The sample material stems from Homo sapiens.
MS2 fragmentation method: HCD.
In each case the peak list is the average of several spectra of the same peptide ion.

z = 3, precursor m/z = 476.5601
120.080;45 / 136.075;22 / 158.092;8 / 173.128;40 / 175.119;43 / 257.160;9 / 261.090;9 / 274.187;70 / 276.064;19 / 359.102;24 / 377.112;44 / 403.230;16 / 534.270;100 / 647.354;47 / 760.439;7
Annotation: 175.12 = y1 | 274.19 = y2 | 403.23 = y3 | 534.27 = y4 | 647.35 = y5 | 760.44 = y6 | 276.06 = b2 | 377.11 = b3 | 158.09 = y1-17 | 257.16 = y2-17 | 359.10 = b3-18 | 261.09 = internal-ME | 136.08 = immonium Y
Peptide: C[+57.0215]DTYQLIMEVR (very strong, 99%)
Modifications: carbamidomethylation on C1
Matched intensity: 83%
Source protein: Desmocollin-1 (DSC1, Q08554)
Residues: 315-325
Species: Homo sapiens
Order not fixed by the main ion series: C1-D2, Y4-Q5